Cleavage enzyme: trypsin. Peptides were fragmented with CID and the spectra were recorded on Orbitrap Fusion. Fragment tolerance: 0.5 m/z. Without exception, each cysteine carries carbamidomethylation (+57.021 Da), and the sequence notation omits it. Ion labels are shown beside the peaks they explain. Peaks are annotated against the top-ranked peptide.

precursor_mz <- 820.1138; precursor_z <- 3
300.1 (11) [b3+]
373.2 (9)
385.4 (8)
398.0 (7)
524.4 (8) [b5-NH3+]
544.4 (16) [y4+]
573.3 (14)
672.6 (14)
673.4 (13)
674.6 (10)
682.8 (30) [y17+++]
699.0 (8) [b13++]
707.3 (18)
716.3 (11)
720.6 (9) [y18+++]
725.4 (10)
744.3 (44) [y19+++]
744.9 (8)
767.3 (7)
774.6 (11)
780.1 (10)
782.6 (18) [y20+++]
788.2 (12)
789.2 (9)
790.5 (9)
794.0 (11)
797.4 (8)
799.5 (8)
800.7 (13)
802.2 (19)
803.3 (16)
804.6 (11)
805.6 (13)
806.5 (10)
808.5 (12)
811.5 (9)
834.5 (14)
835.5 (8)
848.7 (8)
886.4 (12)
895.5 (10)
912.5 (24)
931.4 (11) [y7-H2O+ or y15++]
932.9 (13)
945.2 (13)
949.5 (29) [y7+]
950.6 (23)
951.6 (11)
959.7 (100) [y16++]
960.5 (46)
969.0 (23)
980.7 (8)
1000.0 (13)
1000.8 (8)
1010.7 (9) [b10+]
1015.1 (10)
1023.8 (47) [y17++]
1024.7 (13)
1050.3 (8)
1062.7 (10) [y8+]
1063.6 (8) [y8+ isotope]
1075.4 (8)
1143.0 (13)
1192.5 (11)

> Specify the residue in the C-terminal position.
R, arginine.

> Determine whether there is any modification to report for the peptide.
No, none to report.

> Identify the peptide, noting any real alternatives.
LDALKGNQGLQEELEFEQKLR
Chance of being right: 99%